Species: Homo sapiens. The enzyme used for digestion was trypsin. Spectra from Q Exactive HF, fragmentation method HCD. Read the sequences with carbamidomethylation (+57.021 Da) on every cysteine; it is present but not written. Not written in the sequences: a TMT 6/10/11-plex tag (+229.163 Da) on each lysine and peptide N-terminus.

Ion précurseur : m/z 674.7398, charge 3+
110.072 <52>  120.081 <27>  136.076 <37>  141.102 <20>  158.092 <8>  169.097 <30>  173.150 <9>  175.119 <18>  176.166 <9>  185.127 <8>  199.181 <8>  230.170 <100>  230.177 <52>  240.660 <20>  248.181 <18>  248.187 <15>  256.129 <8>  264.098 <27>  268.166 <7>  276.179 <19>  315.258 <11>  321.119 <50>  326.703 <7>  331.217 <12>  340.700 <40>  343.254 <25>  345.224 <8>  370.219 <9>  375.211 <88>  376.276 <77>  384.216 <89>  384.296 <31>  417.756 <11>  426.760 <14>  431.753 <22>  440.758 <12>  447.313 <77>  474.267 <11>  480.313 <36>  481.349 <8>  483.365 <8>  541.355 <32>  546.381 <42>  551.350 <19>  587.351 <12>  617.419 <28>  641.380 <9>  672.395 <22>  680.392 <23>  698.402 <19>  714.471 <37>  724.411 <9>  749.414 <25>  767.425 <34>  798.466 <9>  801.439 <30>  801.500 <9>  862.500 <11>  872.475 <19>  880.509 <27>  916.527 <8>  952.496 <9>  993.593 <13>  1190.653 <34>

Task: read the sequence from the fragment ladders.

With m/z 674.7398 and charge 3+, the precursor has a neutral mass of 2021.198 Da.

y series, C-terminal end first, starting from the mass of water plus a proton (19.018):
y1 376.276: +357.258 = K(+229.16)
y2 447.313: +71.037 = A
y3 546.381: +99.068 = V
y4 617.419: +71.038 = A
y5 714.471: +97.052 = P
y6 801.500: +87.029 = S
y7 916.527: +115.027 = D
Last y -> MH+ (whole peptide): 1105.68 = an unread stretch

b ladder, starting at 1.007 for a proton, read from the N-terminus:
b1 343.254: +342.247 = L/I with the terminal +229.16
b2 480.313: +137.059 = H
b3 551.350: +71.037 = A
b4 680.392: +129.042 = E
b5 767.425: +87.033 = S
b6 880.509: +113.084 = L/I
b7 993.593: +113.084 = L/I

Across the two ladders, b 993.593 to the complement of y 916.527: 113.09 = L/I

Match: IHAESLLLDSPAVAK, calculated mass 2021.193 Da. The steps do not tell L from I, so the letters chosen there are not shown by the ladders.

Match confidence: high
Identified fragments: {"110.072": "immonium H", "141.102": "int PA-CO", "169.097": "int PA", "230.170": "tag ion", "240.660": "b2++", "256.129": "int SPA", "268.166": "int PAV", "276.179": "b3++", "315.258": "a1", "340.700": "b4++", "343.254": "b1", "375.211": "b5-H2O++", "376.276": "y1", "384.216": "b5++", "431.753": "b6-H2O++", "440.758": "b6++", "447.313": "y2", "480.313": "b2", "546.381": "y3", "551.350": "b3", "617.419": "y4", "680.392": "b4", "714.471": "y5", "749.414": "b5-H2O", "767.425": "b5", "801.500": "y6", "862.500": "b6-H2O", "880.509": "b6", "916.527": "y7", "993.593": "b7"}